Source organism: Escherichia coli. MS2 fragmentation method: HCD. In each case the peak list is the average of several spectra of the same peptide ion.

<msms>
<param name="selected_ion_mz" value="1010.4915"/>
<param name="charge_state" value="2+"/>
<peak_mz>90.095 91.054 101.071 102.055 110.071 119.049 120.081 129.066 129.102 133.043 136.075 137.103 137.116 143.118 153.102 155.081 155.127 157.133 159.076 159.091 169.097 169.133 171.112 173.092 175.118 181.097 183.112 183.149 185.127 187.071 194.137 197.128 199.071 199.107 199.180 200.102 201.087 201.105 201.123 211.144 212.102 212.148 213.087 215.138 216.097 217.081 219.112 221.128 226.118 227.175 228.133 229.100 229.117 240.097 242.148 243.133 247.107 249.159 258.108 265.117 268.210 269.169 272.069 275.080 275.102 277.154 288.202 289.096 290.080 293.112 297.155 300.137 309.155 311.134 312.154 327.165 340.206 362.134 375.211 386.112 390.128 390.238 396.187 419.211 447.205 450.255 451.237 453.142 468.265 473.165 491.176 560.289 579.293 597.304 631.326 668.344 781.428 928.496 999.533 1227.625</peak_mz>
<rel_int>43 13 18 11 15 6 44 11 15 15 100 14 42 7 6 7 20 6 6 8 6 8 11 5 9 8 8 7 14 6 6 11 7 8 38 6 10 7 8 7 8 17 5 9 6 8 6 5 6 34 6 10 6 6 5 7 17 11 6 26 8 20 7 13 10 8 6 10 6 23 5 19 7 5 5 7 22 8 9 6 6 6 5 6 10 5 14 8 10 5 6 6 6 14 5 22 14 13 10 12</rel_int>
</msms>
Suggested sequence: LLYEC(cam)NPMAFLAEQAGGK(+8)
ID confidence: 99%
Also possible: nothing close
Modifications: carbamidomethylation on C5 and a heavy SILAC label on K18; Elemental formula: C83[13C]6H138N20[15N]2O27S2; Protein: Fructose-1,6-bisphosphatase class 1 (fbp, P0A993); Taxon: Escherichia coli
Annotated peaks:
  101.071 Imm-Q
  102.055 Imm-E
  120.081 Imm-F
  133.043 Imm-C(cam)
  136.075 Imm-Y
  137.116 y1-18
  155.127 y1
  194.137 y2-18
  199.180 a2
  212.148 y2
  227.175 b2
  269.169 y3
  300.137 internal PMA
  340.206 y4
  390.238 b3
  447.205 internal PMAF
  451.237 y5-17
  453.142 internal YEC(cam)
  468.265 y5
  560.289 internal PMAFL
  579.293 y6-18
  597.304 y6
  631.326 internal PMAFLA
  668.344 y7
  781.428 y8
  928.496 y9
  999.533 y10
  1227.625 y12